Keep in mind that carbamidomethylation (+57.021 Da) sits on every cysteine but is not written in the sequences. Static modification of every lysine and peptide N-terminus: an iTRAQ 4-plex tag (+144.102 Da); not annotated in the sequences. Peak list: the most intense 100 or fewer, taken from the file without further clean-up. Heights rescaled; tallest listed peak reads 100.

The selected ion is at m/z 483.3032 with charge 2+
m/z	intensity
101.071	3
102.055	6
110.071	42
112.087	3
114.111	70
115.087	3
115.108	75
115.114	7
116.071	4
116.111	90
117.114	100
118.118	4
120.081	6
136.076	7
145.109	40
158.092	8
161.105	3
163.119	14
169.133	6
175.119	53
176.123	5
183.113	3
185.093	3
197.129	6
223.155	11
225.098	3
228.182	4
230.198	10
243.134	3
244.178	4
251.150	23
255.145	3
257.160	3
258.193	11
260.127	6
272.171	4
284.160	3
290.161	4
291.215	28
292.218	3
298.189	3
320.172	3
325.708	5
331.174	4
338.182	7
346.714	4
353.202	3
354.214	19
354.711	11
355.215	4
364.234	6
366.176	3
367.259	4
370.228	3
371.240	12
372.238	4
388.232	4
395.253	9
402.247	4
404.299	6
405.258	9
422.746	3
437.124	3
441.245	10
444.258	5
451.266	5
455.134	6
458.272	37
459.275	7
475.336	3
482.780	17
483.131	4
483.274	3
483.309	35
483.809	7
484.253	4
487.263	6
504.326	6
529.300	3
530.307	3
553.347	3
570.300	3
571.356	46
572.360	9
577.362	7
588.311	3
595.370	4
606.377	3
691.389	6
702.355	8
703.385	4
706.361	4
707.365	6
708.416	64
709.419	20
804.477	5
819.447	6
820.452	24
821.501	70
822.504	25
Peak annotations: 117.114 (reporter ion), 116.111 (reporter ion), 115.108 (reporter ion), 114.111 (reporter ion), 708.416 (y6), 175.119 (y1), 571.356 (y5), 110.071 (imm H), 145.109 (cleaved tag), 458.272 (y4), 251.150 (int HL), 709.419 (y6+i), 354.214 (y3-17), 371.240 (y3), 223.155 (int HL-28), 354.711 (y6(2+)), 258.193 (b1), 441.245 (y4-17), 230.198 (a1), 395.253 (b2), 572.360 (y5+i), 158.092 (y1-17), 459.275 (y4+i), 338.182 (int HLS), 577.362 (b4-18), 115.114 (reporter ion), 197.129 (int PV), 169.133 (int PV-28), 691.389 (y6-17), 176.123 (y1+i), 346.714 (b5(2+)), 595.370 (b4), 355.215 (y6(2+)+i), 367.259 (a2), 118.118 (reporter ion+i), 553.347 (y5-18), 320.172 (int HLS-18), 257.160 (y2-17), 112.087 (imm R-17), 284.160 (int SPV), 298.189 (b4(2+)), 185.093 (int SP)
Sequence: LHLSPVR
Estimated probability: 98%
Other candidates: -
Theoretical neutral mass: 964.5940 Da
Precursor mass error: -2.2 ppm
Explained intensity: 67%
Bond coverage: 6 of 6
Neutral mass: 964.592 Da
Residues the ladder does not order: none

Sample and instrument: Organism(s): Mus musculus. Sample details: material: sperm; itraq mix: Cmtm4 knockout and wild type. Digestion was done with trypsin. MS/MS acquired on Q Exactive.